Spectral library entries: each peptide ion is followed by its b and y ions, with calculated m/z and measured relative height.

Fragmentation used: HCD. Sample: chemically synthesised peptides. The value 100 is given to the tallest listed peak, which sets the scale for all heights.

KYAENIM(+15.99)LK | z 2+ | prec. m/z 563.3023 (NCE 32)
147.113=28 = y1
260.197=20 = y2
292.166=18 = b2
360.190=3 = b6(2+)
363.203=6 = b3
407.232=31 = y3
433.707=5 = b7(2+)
492.245=3 = b4
499.255=1 = y8(2+)
520.316=10 = y4
606.288=9 = b5
634.359=16 = y5
719.372=16 = b6
763.402=24 = y6
834.439=100 = y7
866.408=8 = b7
979.492=9 = b8
997.502=81 = y8

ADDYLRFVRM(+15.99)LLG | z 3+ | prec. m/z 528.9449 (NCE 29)
187.071=28 = b2
189.123=5 = y2
302.098=8 = b3
367.677=1 = b6(2+)
465.162=1 = b4
504.295=4 = y8(2+)
560.837=12 = y9(2+)
568.796=1 = b9(2+)
605.344=3 = y5
642.368=25 = y10(2+)
698.856=44 = b11(2+)
699.882=100 = y11(2+)
704.412=1 = y6
734.347=1 = b6
755.398=7 = b12(2+)
757.395=65 = y12(2+)
851.481=2 = y7
881.415=1 = b7

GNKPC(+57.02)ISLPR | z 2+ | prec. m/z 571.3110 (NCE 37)
172.072=2 = b2
175.119=4 = y1
272.172=8 = y2
300.167=1 = b3
373.205=1 = y6(2+)
385.256=2 = y3
397.219=1 = b4
421.731=9 = y7(2+)
472.288=11 = y4
485.779=6 = y8(2+)
557.250=1 = b5
585.372=10 = y5
745.403=17 = y6
842.455=100 = y7
970.550=2 = y8

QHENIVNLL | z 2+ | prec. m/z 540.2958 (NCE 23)
132.102=10 = y1
245.186=29 = y2
266.125=2 = b2
311.651=2 = b5(2+)
359.229=12 = y3
361.185=15 = b6(2+)
395.167=1 = b3
418.206=62 = b7(2+)
458.297=4 = y4
474.749=28 = b8(2+)
509.210=3 = b4
622.294=35 = b5
721.363=44 = b6
835.406=100 = b7
948.490=21 = b8

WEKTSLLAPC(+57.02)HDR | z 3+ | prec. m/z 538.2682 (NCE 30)
175.119=12 = y1
290.146=1 = y2
316.129=7 = b2
342.648=79 = y5(2+)
378.166=14 = y6(2+)
427.205=10 = y3
429.740=2 = b7(2+)
585.290=6 = y10(2+)
587.235=15 = y4
632.304=2 = b5
649.338=13 = y11(2+)
684.288=100 = y5
713.859=5 = y12(2+)
745.388=19 = b6
755.325=24 = y6
858.472=9 = b7
868.409=9 = y7
929.509=7 = b8

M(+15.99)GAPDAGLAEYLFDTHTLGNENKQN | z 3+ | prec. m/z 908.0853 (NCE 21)
205.064=26 = b2
261.119=1 = y2
276.101=42 = b3
488.181=1 = b5
503.257=1 = y4
559.218=2 = b6
628.305=1 = y11(2+)
729.324=1 = b8
746.343=1 = y6
759.353=1 = y13(2+)
803.364=2 = y7
897.426=1 = y15(2+)
916.448=1 = y8
960.446=1 = b18(2+)
961.948=1 = y16(2+)
997.466=4 = y17(2+)
1017.496=1 = y9
1045.978=1 = b20(2+)
1082.519=6 = y19(2+)
1118.037=4 = y20(2+)
1224.077=100 = y22(2+)
1231.568=1 = b23(2+)
1255.603=1 = y11
1259.596=3 = y23(2+)
1517.698=1 = y13

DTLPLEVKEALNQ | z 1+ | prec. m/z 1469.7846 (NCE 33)
147.076=4 = y1
217.082=6 = b2
261.119=8 = y2
330.166=15 = b3
427.219=28 = b4
540.303=17 = b5
669.345=60 = b6
702.378=100 = y6
768.414=48 = b7
801.446=30 = y7
930.489=12 = y8
1025.551=93 = b9
1096.589=89 = b10
1140.626=33 = y10
1209.672=26 = b11
1323.715=16 = b12

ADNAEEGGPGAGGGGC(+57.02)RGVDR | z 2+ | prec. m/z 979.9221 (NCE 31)
175.119=32 = y1
290.146=2 = y2
301.114=4 = b3
372.151=6 = b4
446.236=4 = y4
608.286=5 = y13(2+)
636.797=5 = y14(2+)
665.307=40 = y15(2+)
729.829=22 = y16(2+)
794.350=2 = y17(2+)
829.869=3 = y18(2+)
886.890=100 = y19(2+)
1570.630=4 = b18
1784.725=20 = b20

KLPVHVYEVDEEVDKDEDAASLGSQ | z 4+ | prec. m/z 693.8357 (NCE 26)
147.076=100 = y1
234.108=54 = y2
242.186=16 = b2
288.187=8 = b5(2+)
291.130=35 = y3
337.721=8 = b6(2+)
404.214=20 = y4
419.253=5 = b7(2+)
438.307=6 = b4
483.774=12 = b8(2+)
491.246=14 = y5
533.308=19 = b9(2+)
575.366=8 = b5
590.822=22 = b10(2+)
632.651=4 = b16(3+)
655.343=23 = b11(2+)
674.435=9 = b6
675.665=4 = b17(3+)
714.008=48 = b18(3+)
719.864=48 = b12(2+)
737.687=78 = b19(3+)
761.366=59 = b20(3+)
769.398=37 = b13(2+)
790.376=48 = b21(3+)
826.912=13 = b14(2+)
847.078=7 = b23(3+)
876.089=8 = b24(3+)
890.959=5 = b15(2+)
948.473=8 = b16(2+)
1012.994=7 = b17(2+)
1065.609=7 = b9
1070.508=32 = b18(2+)
1106.026=49 = b19(2+)
1141.545=42 = b20(2+)
1185.061=43 = b21(2+)

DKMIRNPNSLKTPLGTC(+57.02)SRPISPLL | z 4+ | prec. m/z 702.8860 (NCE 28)
132.102=26 = y1
244.129=3 = b2
245.186=4 = y2
342.239=12 = y3
585.308=3 = b10(2+)
649.356=11 = b11(2+)
684.382=8 = y19(3+)
699.880=24 = b12(2+)
794.091=8 = b21(3+)
804.948=4 = b14(2+)
812.125=4 = y22(3+)
823.102=100 = b22(3+)
855.451=6 = b7
855.453=6 = b23(3+)
855.805=8 = y23(3+)
893.147=45 = b24(3+)

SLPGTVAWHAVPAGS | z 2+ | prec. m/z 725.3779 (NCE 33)
106.050=2 = y1
163.071=4 = y2
201.123=7 = b2
234.108=5 = y3
298.176=1 = b3
331.161=100 = y4
355.198=4 = b4
430.230=5 = y5
456.245=1 = b5
501.267=1 = y6
555.314=1 = b6
625.320=3 = y13(2+)
626.351=1 = b7
638.326=4 = y7
681.862=1 = y14(2+)
812.430=1 = b8
824.405=2 = y8
895.442=3 = y9
949.489=2 = b9
994.510=1 = y10
1020.526=5 = b10
1095.558=1 = y11
1119.595=6 = b11
1152.580=3 = y12
1249.632=4 = y13

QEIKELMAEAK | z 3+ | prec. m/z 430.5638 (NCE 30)
147.113=32 = y1
209.618=3 = y4(2+)
218.150=85 = y2
258.108=5 = b2
275.139=5 = y5(2+)
331.681=1 = y6(2+)
347.193=18 = y3
418.230=100 = y4
460.250=18 = y8(2+)
516.792=7 = y9(2+)
549.270=77 = y5
628.330=2 = b5
662.354=23 = y6
791.397=22 = y7
919.492=4 = y8

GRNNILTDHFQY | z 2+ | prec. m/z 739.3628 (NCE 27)
182.081=1 = y1
214.130=2 = b2
310.140=9 = y2
328.173=1 = b3
442.216=2 = b4
442.733=1 = b8(2+)
457.208=6 = y3
511.262=56 = b9(2+)
555.300=9 = b5
575.780=3 = y9(2+)
584.797=48 = b10(2+)
594.267=10 = y4
648.826=100 = b11(2+)
668.384=15 = b6
709.294=5 = y5
769.432=8 = b7
810.342=9 = y6
884.458=42 = b8
923.426=7 = y7
1021.517=28 = b9
1036.510=1 = y8
1150.553=2 = y9
1168.586=19 = b10
1264.596=1 = y10

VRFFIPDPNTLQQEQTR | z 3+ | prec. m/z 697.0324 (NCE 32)
175.119=8 = y1
256.177=2 = b2
276.167=9 = y2
331.167=1 = y5(2+)
395.196=3 = y6(2+)
404.225=13 = y3
438.242=1 = b7(2+)
451.738=3 = y7(2+)
486.769=4 = b8(2+)
502.262=1 = y8(2+)
533.268=20 = y4
543.790=1 = b9(2+)
550.314=13 = b4
594.314=13 = b10(2+)
607.810=18 = y10(2+)
650.856=1 = b11(2+)
661.326=41 = y5
663.398=73 = b5
713.850=4 = y12(2+)
760.450=2 = b6
789.385=71 = y6
875.477=100 = b7
902.469=26 = y7
972.530=3 = b8
1003.517=14 = y8
1086.573=10 = b9
1117.560=5 = y9
1187.621=5 = b10
1214.612=5 = y10
1300.705=1 = b11